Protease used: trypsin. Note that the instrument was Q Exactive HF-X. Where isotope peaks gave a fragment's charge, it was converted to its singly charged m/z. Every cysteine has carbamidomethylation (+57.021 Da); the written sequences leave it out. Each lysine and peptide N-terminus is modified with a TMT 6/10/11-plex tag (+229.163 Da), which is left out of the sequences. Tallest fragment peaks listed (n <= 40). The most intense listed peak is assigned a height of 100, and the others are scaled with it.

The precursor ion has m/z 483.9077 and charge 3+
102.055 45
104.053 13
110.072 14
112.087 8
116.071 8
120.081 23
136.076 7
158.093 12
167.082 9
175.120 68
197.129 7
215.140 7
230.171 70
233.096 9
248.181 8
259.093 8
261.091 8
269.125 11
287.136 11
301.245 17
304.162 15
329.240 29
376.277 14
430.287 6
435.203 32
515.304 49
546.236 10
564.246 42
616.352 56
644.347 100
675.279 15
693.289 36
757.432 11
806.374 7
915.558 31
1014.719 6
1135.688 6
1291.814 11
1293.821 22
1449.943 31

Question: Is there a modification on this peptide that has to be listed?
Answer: No, none.

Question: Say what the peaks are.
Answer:
y(1): 175.120
y(2): 304.162
y(3): 435.203
y(4): 564.246
y(5): 693.289
y(6): 806.374
b(1): 329.240
b(3): 515.304
b(4): 644.347
b(5): 757.432
y(1)-NH3: 158.093
y(2)-NH3: 287.136
y(4)-H2O: 546.236
y(5)-H2O: 675.279
a(1): 301.245
a(2): 430.287
a(4): 616.352
internal EM-CO: 233.096
internal EE: 259.093
internal EM: 261.091
imm(E): 102.055
imm(M): 104.053
imm(R-NH3): 112.087
cleaved tag: 230.171

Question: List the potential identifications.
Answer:
#1 VEGELEEMER (prob. 99%)